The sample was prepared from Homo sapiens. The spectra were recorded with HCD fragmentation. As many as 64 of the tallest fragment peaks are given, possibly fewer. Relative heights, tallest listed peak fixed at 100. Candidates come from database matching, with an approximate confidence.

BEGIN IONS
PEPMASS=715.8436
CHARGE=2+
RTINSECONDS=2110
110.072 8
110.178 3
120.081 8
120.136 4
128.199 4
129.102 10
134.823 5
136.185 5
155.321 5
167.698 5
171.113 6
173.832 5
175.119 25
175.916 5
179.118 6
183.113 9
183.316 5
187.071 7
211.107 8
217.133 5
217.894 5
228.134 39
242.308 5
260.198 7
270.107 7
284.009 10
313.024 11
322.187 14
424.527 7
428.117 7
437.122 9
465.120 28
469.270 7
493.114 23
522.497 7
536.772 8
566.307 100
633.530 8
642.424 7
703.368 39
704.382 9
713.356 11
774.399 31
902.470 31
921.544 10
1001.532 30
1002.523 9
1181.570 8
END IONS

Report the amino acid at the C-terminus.
R, arginine.

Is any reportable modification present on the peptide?
No reportable modification.

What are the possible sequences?
GDAGEVQAHPFFR
Confidence in the match: secure, 99%

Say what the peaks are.
566.307 y4 | 703.368 y5 | 228.134 internal VQ | 774.399 y6 | 902.470 y7 | 1001.532 y8 | 175.119 y1 | 322.187 y2 | 120.081 Imm-F | 110.072 Imm-H | 187.071 internal DA

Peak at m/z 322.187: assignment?
The ion observed at m/z 322.187 is y2. It represents the last 2 residues (FR), charge 1+.